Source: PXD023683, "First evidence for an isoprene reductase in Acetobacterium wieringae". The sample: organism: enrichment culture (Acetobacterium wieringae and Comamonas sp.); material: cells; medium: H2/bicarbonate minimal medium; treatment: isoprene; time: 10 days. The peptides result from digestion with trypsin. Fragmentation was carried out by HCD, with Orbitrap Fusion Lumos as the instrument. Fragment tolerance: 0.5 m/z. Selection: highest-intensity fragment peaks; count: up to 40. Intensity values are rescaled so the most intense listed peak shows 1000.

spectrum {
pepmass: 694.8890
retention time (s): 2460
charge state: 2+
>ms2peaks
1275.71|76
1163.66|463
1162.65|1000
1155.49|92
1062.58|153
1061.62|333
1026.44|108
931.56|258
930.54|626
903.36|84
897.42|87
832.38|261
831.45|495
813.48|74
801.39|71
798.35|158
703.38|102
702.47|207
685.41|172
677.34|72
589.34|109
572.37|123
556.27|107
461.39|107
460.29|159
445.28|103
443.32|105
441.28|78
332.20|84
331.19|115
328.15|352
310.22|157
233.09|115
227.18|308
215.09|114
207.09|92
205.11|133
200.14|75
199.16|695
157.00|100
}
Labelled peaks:
199.16 → a(2)
227.18 → b(2)
310.22 → b(3)-18
328.15 → b(3)
331.19 → y(3)
441.28 → b(4)-18
443.32 → y(4)-17
460.29 → y(4)
572.37 → y(5)-17
589.34 → y(5)
685.41 → y(6)-17
702.47 → y(6)
703.38 → y(6)+i
813.48 → y(7)-18
831.45 → y(7)
832.38 → y(7)+i
930.54 → y(8)
931.56 → y(8)+i
1061.62 → y(9)
1062.58 → y(9)+i
1162.65 → y(10)
1163.66 → y(10)+i
1275.71 → y(11)
Leading candidate: LITMVELEEAIK, probability 0.99
PTMs: none | Formula: C62H109N13O20S | Mass error: +0.1 ppm | Intensity explained: 79% | Bonds covered: 9 of 11 | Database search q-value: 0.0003 | Residues the ladder does not order: A10-K12